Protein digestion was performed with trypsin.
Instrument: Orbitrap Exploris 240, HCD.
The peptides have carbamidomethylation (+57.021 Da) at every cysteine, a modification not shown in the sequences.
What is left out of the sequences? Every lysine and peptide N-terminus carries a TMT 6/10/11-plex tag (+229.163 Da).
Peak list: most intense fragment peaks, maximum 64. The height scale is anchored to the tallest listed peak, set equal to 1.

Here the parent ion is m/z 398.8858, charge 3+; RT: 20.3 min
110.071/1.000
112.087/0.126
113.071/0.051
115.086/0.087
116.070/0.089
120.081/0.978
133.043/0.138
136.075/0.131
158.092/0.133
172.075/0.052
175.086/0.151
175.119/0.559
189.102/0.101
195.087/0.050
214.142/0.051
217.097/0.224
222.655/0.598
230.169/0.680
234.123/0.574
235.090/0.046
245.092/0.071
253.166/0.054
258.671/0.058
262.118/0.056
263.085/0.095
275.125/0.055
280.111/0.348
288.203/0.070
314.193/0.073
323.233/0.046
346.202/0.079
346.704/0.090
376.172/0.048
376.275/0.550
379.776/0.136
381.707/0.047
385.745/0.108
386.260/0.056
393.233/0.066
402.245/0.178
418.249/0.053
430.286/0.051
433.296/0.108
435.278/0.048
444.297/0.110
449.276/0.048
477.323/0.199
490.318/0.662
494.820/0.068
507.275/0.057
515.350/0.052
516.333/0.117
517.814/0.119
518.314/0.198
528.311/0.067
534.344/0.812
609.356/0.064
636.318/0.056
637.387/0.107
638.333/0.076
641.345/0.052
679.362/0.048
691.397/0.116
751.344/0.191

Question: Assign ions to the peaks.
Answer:
175.12 y1
222.66 y3²⁺
393.23 b1
507.28 b2
636.32 b3
751.34 b4
158.09 y1-NH3
314.19 y2-NH3
214.14 y3-NH3²⁺
112.09 immonium R-NH3
136.08 immonium Y
230.17 tag ion

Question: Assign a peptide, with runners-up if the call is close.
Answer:
#1 YNEDIRR	95%

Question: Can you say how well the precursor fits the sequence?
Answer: The calculated m/z is 398.8858, so the error is 0.0 ppm.